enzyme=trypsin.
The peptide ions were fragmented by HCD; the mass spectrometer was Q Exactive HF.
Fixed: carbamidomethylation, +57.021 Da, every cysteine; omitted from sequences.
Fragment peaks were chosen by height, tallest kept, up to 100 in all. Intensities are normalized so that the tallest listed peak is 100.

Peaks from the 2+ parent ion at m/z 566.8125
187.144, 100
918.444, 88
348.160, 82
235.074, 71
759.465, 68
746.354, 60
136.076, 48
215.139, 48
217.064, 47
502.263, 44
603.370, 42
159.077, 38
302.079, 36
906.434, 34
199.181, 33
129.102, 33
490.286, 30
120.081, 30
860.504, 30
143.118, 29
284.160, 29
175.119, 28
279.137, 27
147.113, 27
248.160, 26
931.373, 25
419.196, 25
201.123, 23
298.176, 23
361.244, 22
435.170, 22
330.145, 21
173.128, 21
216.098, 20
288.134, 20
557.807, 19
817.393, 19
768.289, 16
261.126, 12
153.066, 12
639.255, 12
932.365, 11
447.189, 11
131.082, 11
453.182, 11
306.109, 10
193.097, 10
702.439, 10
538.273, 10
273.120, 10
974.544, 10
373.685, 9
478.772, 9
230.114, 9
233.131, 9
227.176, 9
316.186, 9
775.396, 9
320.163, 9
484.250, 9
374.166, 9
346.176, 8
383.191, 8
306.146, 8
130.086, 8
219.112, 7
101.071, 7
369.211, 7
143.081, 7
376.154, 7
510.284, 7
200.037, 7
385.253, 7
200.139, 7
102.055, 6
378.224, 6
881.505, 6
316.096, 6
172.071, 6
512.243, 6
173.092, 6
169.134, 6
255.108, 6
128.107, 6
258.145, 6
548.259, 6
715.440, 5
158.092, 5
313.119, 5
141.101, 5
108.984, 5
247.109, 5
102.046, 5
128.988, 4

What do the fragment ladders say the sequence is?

The 2+ precursor ion, m/z 566.8125, has neutral mass 1131.610 Da.

y series from the C-terminal end, starting value H2O + H+ (19.018):
y1 147.113: +128.095 = K
y2 248.160: +101.047 = T
y3 361.244: +113.084 = L/I
y4 490.286: +129.042 = E
y5 603.370: +113.084 = L/I
y6 702.439: +99.069 = V
y7 759.465: +57.026 = G
y8 860.504: +101.039 = T
y9 974.544: +114.040 = N
What is left from the last y ion to MH+: 158.07 = a gap that could be A + S, or G + T

Stepping through the b ions from the N-terminus, beginning from a proton (1.007):
b2 159.077: +158.070 = a gap that could be A + S, or G + T
b3 273.120: +114.043 = N
b4 374.166: +101.046 = T

From these steps alone: <158.070>NTGVLELTK. Leu and Ile weigh the same, so both are written L.

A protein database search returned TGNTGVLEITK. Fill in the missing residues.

- TG: calculated 158.069, observed 158.070
Total: 1131.614 Da calculated, 1131.610 Da from the precursor.

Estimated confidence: secure, 99%
Fragment matches:
y1: 147.113
y2: 248.160
y3: 361.244
y4: 490.286
y5: 603.370
y6: 702.439
y7: 759.465
y8: 860.504
y9: 974.544
b2: 159.077
b3: 273.120
b4: 374.166
y1-H2O: 129.102
y1-NH3: 130.086
y9-H2O²⁺: 478.772
b3-H2O: 255.108
b6-H2O: 512.243
a2: 131.082
precursor-H2O²⁺: 557.807
int. TGV: 258.145
immonium E: 102.055